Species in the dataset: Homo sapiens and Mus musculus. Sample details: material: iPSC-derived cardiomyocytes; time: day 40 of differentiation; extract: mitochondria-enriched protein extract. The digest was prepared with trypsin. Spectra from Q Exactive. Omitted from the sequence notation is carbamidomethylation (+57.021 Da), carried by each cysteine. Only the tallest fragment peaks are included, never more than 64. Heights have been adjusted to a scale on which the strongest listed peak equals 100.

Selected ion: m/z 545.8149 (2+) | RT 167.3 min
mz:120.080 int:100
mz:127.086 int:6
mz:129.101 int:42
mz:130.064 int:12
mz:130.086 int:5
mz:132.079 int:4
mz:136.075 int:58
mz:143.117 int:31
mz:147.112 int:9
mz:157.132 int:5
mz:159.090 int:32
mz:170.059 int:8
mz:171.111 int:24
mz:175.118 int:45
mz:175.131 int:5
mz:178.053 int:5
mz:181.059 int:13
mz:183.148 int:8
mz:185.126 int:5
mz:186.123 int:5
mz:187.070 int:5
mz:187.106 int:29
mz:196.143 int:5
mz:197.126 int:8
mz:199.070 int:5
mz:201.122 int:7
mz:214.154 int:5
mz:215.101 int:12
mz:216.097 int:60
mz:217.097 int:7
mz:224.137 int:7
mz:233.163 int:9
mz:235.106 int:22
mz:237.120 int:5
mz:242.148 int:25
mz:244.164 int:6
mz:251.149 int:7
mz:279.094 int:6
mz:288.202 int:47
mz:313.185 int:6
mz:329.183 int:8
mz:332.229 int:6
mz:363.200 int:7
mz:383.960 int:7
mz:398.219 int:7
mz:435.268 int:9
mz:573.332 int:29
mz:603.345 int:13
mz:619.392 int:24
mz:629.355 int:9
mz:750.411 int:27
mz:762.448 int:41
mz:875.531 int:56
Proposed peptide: GLAVFISDIR, leaning
Measured neutral mass: 1089.615 Da
Interpreted peaks:
immonium F 120.080
a2 143.117
b2 171.111
y1 175.118
a3 214.154
b3-H2O 224.137
b3 242.148
y2 288.202
y5 603.345
y6 750.411
Apparently also in the isolation window: AGSLEVVFIR/2 at m/z 545.82, with b3 216.097, b4 329.183, y3 435.268, y6 762.448, y7 875.531